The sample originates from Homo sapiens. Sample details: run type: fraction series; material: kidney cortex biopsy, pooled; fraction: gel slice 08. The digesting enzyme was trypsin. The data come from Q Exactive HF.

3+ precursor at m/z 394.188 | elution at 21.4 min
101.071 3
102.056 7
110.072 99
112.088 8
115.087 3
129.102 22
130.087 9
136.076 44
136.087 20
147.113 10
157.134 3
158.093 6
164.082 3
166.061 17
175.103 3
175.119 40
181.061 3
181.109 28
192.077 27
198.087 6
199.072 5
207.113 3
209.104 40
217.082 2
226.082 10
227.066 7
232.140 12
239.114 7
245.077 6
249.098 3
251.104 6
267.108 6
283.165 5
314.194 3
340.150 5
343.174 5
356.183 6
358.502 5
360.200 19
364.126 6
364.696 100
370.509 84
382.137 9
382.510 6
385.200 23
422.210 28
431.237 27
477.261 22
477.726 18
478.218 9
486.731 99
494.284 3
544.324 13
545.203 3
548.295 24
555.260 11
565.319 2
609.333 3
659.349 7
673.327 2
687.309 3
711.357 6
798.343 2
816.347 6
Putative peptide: AHEDYAYRR, very strong, 99%
Formula: C51H73N17O16; Calculated mass: 1179.5421 Da; Explained intensity: 72%; Bonds covered: 7 of 8; Taxon: Homo sapiens; Neutral mass: 1179.542 Da; Order taken from the database: Y7-R8
Fragment ions:
175.119 y1 +R
494.284 y3 +YR
565.319 y4 +A
283.165 y4 2+
364.696 y5 2+ +Y
422.210 y6 2+ +D
486.731 y7 2+ +E
555.260 y8 2+ +H
370.509 y8 3+
209.104 b2 +AH
158.093 y1-NH3
314.194 y2-NH3
477.261 y3-NH3
548.295 y4-NH3
711.357 y5-NH3
356.183 y5-NH3 2+
477.726 y7-H2O 2+
478.218 y7-NH3 2+
181.109 a2
217.082 ED-CO internal
227.066 ED-H2O internal
239.114 HE-CO internal
245.077 ED internal
249.098 HE-H2O internal
267.108 HE internal
364.126 HED-H2O internal
382.137 HED internal
545.203 HEDY internal
102.056 immonium E
110.072 immonium H
112.088 immonium R-NH3
136.076 immonium Y